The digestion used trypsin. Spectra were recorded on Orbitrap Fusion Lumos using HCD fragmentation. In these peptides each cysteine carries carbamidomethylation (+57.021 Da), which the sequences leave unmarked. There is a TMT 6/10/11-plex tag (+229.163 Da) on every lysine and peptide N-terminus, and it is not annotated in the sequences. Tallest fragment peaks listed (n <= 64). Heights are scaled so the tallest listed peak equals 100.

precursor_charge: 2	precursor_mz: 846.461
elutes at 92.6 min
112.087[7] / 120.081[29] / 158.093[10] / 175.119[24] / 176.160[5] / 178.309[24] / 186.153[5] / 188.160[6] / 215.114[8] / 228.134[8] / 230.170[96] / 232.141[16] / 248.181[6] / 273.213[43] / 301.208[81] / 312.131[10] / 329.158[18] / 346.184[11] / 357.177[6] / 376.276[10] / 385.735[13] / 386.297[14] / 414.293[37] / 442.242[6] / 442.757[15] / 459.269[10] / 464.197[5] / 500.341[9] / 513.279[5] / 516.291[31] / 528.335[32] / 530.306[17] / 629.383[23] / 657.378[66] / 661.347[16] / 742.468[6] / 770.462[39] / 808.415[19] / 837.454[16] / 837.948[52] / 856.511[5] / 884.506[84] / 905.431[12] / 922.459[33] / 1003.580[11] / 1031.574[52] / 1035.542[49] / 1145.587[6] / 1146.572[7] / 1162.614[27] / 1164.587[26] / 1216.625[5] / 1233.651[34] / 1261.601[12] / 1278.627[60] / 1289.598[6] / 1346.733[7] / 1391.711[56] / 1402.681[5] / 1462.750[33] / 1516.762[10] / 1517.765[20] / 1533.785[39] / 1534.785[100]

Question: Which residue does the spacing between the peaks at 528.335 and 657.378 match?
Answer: gap=129.043; residue=glutamate (E); residue mass=129.043

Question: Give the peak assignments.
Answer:
y1: 175.119
y2: 232.141
y3: 346.184
y4: 459.269
y5: 530.306
y6: 661.347
y7: 808.415
y8: 922.459
y9: 1035.542
y10: 1164.587
y11: 1278.627
y12: 1391.711
b1: 301.208
b2: 414.293
b3: 528.335
b4: 657.378
b5: 770.462
b6: 884.506
b7: 1031.574
b8: 1162.614
b9: 1233.651
b10: 1346.733
y1-NH3: 158.093
y2-NH3: 215.114
y3-NH3: 329.158
y4-NH3: 442.242
y5-NH3: 513.279
y8-NH3: 905.431
y10-H2O: 1146.572
y11-NH3: 1261.601
b8-NH3: 1145.587
b9-NH3: 1216.625
a1: 273.213
a2: 386.297
a3: 500.341
a4: 629.383
a5: 742.468
a6: 856.511
a7: 1003.580
parent-H2O 2+: 837.454
parent-NH3 2+: 837.948
int. LN: 228.134
int. LNE: 357.177
int. NFMA: 464.197
immonium R-NH3: 112.087
immonium F: 120.081
tag ion: 230.170

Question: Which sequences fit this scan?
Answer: ALNELNFMALNGR
Estimated probability: 0.99
Alternative assignments: none found

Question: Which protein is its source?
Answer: Polyadenylate-binding protein 8 (PAB8, Q9FXA2), residues 102 to 114; number of other genes with the same peptide: 3.